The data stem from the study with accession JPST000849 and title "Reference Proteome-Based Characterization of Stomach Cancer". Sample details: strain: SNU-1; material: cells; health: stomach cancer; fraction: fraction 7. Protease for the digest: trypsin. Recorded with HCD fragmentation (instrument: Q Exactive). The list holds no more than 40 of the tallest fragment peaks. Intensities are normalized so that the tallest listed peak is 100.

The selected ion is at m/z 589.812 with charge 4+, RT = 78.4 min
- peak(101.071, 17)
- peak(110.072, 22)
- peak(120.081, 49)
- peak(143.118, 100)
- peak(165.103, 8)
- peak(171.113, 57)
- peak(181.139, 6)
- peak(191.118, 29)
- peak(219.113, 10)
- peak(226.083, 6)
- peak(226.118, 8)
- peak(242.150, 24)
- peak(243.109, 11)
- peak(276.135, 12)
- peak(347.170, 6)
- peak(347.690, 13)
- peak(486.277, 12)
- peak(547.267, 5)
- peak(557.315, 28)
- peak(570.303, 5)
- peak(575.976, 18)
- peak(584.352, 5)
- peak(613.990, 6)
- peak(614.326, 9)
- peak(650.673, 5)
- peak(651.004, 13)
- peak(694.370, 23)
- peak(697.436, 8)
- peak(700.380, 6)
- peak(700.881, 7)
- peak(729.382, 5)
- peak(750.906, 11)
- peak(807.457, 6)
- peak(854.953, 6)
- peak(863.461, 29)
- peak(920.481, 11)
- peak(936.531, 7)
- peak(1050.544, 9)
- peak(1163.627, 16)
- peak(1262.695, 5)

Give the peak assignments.
143.118 a_2+; 171.113 b_2+; 120.081 imm. F; 863.461 y_15++; 191.118 internal AF-CO; 557.315 y_5+; 242.150 b_3+; 694.370 y_6+; 110.072 imm. H; 575.976 y_15+++; 101.071 imm. Q; 1163.627 y_10+; 347.690 y_6++; 486.277 y_4+; 276.135 internal FQ; 750.906 y_13++; 920.481 y_16++; 243.109 internal QN; 219.113 internal AF; 1050.544 y_9+; 614.326 y_16+++ isotope; 226.118 internal PQ; 700.881 y_12++ isotope; 347.170 internal AFQ; 854.953 y_15-NH3++; 700.380 y_12++; 807.457 y_7+; 181.139 y_1+; 613.990 y_16+++; 1262.695 y_11+; 729.382 y_19+++

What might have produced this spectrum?
1) AVAFQNPQTHVIENLHAAAYR[+6.0201] 99%